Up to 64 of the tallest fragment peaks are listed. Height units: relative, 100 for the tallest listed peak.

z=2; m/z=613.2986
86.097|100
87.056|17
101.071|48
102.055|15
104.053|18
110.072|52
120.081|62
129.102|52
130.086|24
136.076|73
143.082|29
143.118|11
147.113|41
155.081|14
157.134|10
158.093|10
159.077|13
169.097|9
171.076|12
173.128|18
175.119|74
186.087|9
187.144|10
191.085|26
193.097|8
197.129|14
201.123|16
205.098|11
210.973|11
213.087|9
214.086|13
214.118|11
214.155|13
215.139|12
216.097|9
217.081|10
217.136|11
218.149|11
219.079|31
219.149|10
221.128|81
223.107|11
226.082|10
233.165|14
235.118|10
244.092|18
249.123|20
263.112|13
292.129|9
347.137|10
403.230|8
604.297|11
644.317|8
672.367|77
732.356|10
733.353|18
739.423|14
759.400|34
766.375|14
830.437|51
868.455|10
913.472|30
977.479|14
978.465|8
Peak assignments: immonium L/I = 86.097; immonium M = 104.053; immonium F = 120.081; y1-NH3 = 158.093; y1 = 175.119; a2 = 221.128; b2 = 249.123; y3 = 403.230; prec-H2O++ = 604.297; y6 = 672.367; y7 = 759.400; y8 = 830.437; y9-CH4SO = 913.472; y9 = 977.479
Best match: TFM[Oxidation]ASPATIDR
Match confidence: confident
Chemical formula: C52H84N14O18S
Calculated monoisotopic mass: 1224.5809 Da
Error: +1.4 ppm
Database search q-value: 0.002
Residues whose order the peaks leave open: T1-F2, P6-T8, I9-D10

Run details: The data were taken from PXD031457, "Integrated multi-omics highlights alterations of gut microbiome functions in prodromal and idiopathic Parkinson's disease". Conditions of this sample: organism: human gut metagenome; material: feces. The protein sample was treated with trypsin for digestion. Acquisition was done on Q Exactive HF.